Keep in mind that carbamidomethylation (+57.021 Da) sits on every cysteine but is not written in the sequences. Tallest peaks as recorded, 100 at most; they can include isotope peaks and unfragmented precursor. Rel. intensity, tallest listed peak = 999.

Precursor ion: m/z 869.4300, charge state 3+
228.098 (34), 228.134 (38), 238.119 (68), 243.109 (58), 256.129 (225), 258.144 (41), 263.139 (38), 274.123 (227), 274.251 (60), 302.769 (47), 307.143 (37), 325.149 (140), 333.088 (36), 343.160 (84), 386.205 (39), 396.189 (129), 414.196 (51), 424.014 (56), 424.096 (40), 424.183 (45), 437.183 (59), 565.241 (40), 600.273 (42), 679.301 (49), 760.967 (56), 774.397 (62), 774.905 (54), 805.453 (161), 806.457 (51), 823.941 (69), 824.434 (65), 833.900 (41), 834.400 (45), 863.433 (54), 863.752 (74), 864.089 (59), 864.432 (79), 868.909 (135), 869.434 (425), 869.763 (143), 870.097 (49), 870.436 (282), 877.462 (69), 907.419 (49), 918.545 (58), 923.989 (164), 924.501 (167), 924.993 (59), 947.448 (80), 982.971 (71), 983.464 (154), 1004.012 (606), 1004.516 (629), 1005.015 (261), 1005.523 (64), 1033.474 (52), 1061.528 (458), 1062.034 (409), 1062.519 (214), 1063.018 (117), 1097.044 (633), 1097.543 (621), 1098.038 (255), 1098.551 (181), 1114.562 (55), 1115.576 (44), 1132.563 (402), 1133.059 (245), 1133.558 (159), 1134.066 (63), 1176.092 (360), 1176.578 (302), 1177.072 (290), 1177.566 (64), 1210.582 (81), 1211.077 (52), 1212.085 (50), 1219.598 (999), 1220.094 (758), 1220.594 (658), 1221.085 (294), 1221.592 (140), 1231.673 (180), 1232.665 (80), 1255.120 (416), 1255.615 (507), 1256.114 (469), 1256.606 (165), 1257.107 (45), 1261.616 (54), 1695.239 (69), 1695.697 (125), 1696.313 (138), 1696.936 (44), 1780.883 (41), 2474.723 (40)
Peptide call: PASSAADCSLVCRPSELPIYGSLR
Certainty: 0.99
Not ruled out: none in contention
Mods: only the fixed ones
Formula: C110H180N32O37S2
Calculated mass: 2605.2629 Da
Mass error: +2.0 ppm
Matched intensity: 74%
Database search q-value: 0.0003
From protein: MICOS complex subunit (Mic26-27, Q9VEY5)
Protein positions: 25-48
Peak assignments:
ion	m/z
y7	805.45
y8	918.55
y11	1231.67
y13++	774.40
y14++	823.94
y16++	923.99
y17++	1004.01
y18++	1061.53
y19++	1097.04
y20++	1132.56
y21++	1176.09
y22++	1219.60
y23++	1255.12
b3	256.13
b4	343.16
b5	414.20
b7	600.27
y22-H2O++	1210.58
b3-H2O	238.12
b4-H2O	325.15
b5-H2O	396.19
b13-H2O++	679.30
a3	228.13
a5	386.21
p-H2O+++	863.43
p-NH3+++	863.75
p+++	869.43
internal-GSL	258.14
y13++ isotope	774.91
y7 isotope	806.46
p-NH3+++ isotope	864.09
p+++ isotope	869.76
p+++ 2nd isotope	870.10
y17++ isotope	1004.52
y17++ 2nd isotope	1005.02
y17++ 3rd isotope	1005.52
y18++ isotope	1062.03
y19++ isotope	1097.54
y19++ 2nd isotope	1098.04
y20++ isotope	1133.06
y20++ 2nd isotope	1133.56
y20++ 3rd isotope	1134.07
y22-H2O++ isotope	1211.08
y22++ isotope	1220.09
y22++ 2nd isotope	1220.59
y22++ 3rd isotope	1221.09
y23++ isotope	1255.62
y23++ 2nd isotope	1256.11
y23++ 3rd isotope	1256.61

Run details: The sample comes from Drosophila melanogaster. The protein sample was treated with trypsin for digestion. The peptide ions were fragmented by HCD; the mass spectrometer was Q Exactive HF.